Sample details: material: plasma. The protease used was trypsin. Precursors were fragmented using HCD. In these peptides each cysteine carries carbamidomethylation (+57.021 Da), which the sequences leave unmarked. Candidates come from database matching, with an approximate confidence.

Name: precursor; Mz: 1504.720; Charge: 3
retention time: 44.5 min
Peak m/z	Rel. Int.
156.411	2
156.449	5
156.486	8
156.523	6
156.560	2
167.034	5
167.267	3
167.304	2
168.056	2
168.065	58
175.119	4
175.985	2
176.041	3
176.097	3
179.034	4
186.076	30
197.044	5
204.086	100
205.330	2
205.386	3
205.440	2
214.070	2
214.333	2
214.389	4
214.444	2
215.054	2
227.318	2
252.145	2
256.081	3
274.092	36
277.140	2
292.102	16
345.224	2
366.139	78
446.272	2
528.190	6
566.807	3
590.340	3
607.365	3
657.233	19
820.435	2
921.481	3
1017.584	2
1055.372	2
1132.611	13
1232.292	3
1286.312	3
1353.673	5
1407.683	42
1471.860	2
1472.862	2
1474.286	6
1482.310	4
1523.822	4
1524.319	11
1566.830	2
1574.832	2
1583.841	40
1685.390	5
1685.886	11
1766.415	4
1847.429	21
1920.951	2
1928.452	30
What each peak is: HexNAc-2H2O 168.065, y1 175.119, HexNAc-H2O 186.076, HexNAc 204.086, NeuAc-H2O 274.092, NeuAc 292.102, y3 345.224, HexHexNAc 366.139, y4 446.272, Hex2HexNAc 528.190, b10^2 566.807, b5-17 590.340, b5 607.365, HexHexNAcNeuAc 657.233, y7 820.435, y8 921.481, b9 1017.584, b10 1132.611, b13 1471.860, b13 M+1 1472.862, Y0^2 1482.310, Y1^2 1583.841, Y2^2 1685.390, Y2^2 M+1 1685.886, Y3^2 1766.415, Y4^2 1847.429, Y5^2 1928.452
Interpretation: LSLHRPALEDLLLGSEAN[Glycan:HexNAc3Hex4NeuAc1]LTCTLTGLR - 90%
Chemical formula: C187H315N41O84S; Monoisotopic mass: 4511.1358 Da; Share of listed intensity explained: 76%; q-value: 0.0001; Precursor neutral mass: 4511.138 Da; Residues whose order the peaks leave open: L1-R5, P6-E9, G14-L19, C21-L23, G25-L26